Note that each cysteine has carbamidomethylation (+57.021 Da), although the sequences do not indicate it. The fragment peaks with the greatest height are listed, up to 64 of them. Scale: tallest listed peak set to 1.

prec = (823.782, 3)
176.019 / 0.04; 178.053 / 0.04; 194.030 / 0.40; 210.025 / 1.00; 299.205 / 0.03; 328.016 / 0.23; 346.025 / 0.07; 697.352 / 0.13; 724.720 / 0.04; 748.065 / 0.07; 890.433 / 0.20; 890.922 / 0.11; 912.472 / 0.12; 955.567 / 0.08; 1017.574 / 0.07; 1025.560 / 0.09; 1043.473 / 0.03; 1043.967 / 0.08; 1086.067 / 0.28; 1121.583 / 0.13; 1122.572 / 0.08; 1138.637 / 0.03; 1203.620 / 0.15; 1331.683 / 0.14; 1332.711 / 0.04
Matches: {"KVAPTDSNVLIQGESGTGKELVAR": 0.90}
Theoretical neutral mass: 2468.3235 Da
Backbone bonds with an ion: 7 of 23
Species: Pseudomonas putida
Residues whose order the peaks leave open: K1-V2, P4-V9, G13-E14, S15-R24
Peak assignments: 1086.07 y21²⁺ | 1203.62 y12 | 1331.68 y13 | 1121.58 y22²⁺ | 912.47 b9 | 1025.56 b10 | 1017.57 y10 | 1138.64 b11 | 299.21 b3

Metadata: The sample is from Pseudomonas putida KT2440. Sample details: strain: PaW85 (KT2440 isogenic); material: whole cells; genotype: wild type; medium: M9 glucose + casamino acids; time: mid-log phase. Proteins were subjected to digestion with trypsin. MS instrument: LTQ Orbitrap XL.